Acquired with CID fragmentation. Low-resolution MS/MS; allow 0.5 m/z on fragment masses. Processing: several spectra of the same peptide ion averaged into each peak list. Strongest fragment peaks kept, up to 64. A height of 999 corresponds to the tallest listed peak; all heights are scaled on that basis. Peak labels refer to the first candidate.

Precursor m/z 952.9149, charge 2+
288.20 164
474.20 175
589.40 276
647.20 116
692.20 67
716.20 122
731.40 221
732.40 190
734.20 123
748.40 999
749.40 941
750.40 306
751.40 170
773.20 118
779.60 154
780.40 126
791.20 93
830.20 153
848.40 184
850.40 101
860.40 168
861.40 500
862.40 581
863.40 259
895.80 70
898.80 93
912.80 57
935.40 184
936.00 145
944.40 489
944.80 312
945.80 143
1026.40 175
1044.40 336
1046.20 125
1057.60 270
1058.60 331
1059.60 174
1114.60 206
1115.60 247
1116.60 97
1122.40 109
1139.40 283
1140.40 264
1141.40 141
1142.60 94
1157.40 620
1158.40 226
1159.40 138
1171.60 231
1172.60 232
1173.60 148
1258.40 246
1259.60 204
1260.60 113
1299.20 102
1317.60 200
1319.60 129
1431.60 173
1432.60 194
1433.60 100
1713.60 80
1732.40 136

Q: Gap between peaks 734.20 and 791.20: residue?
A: Between the peaks lies a gap of 57.00, matching glycine (G), for which the residue mass is 57.02.

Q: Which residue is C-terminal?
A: Arginine (R).

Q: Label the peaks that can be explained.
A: {"y2+": 288.20, "y4+": 474.20, "y6+": 748.40, "y7+": 861.40, "y9+": 1057.60, "y10+": 1114.60, "y11+": 1171.60, "y17++": 895.80, "b6+": 647.20, "b7+": 734.20, "b8+": 791.20, "b9+": 848.40, "b11+": 1044.40, "b12+": 1157.40, "b13+": 1317.60, "b14+": 1431.60, "y6-NH3+": 731.40, "b7-H2O+": 716.20, "b8-H2O+": 773.20, "b9-H2O+": 830.20, "b11-H2O+": 1026.40, "b12-H2O+": 1139.40, "b17-NH3+": 1713.60, "prec-H2O++": 944.40, "prec-NH3++": 944.80, "b12+ 13C": 1158.40, "b14+ 13C": 1432.60}

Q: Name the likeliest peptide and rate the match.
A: DAC(+57.02)QGDSGGPVIC(+57.02)NGELR [high]

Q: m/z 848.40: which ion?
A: m/z 848.40, ion b9+, the first 9 residues (DACQGDSGG), charge 1+.